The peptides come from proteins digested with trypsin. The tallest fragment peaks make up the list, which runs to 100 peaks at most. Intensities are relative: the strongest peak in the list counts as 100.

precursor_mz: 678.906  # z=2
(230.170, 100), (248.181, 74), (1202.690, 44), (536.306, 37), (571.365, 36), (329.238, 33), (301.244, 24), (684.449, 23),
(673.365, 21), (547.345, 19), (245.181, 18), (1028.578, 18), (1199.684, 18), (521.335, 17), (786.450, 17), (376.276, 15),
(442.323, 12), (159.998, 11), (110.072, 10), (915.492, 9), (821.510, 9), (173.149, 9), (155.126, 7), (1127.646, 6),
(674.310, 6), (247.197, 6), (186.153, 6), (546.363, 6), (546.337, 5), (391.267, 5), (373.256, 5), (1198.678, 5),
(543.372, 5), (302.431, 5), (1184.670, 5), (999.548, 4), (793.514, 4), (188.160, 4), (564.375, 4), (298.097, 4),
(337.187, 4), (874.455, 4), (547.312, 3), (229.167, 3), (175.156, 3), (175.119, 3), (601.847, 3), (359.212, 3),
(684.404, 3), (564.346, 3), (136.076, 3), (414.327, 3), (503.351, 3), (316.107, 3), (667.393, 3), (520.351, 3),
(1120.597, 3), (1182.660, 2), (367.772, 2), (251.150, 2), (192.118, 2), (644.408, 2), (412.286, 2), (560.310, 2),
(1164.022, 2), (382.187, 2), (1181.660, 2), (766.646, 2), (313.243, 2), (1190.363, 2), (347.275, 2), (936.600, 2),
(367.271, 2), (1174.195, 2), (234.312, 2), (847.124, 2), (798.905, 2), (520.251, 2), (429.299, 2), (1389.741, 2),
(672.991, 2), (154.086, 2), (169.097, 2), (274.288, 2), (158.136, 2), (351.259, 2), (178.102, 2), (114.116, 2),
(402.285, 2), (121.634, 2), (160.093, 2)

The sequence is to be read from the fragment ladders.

Precursor m/z 678.906 at 2+ works out to 1355.797 Da neutral mass.

For the y series, read from the C-terminus and start from water plus a proton (19.018):
y1 376.276: +357.258 = K(+229.16)
y2 536.306: +160.030 = C(+57.02)
y3 673.365: +137.059 = H
y4 786.450: +113.085 = L/I
y5 915.492: +129.042 = E
y6 1028.578: +113.086 = L/I
From the last y ion up to MH+: 328.23 = V with the terminal +229.16

The b-ion series, read from the N-terminus, with a start of 1.007 (one proton):
b1 329.238: +328.231 = V with the terminal +229.16
b2 442.323: +113.085 = L/I
b3 571.365: +129.042 = E
b4 684.449: +113.084 = L/I
b5 821.510: +137.061 = H
From the final b ion to the whole peptide (MH+ minus water): 517.28 = perhaps C(+57.02) + K(+229.16) (order unknown)

Match: [TMT6plex]-VIELHC[Carbamidomethyl]K[TMT6plex], calculated mass 1355.800 Da. The steps do not tell L from I, so the letters chosen there are not shown by the ladders.

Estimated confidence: 99%
Fragment assignments: 230.170 = tag ion; 536.306 = y2; 571.365 = b3; 329.238 = b1; 301.244 = a1; 684.449 = b4; 673.365 = y3; 1028.578 = y6; 786.450 = y4; 376.276 = y1; 442.323 = b2; 110.072 = imm H; 915.492 = y5; 821.510 = b5; 543.372 = a3; 793.514 = a5; 414.327 = a2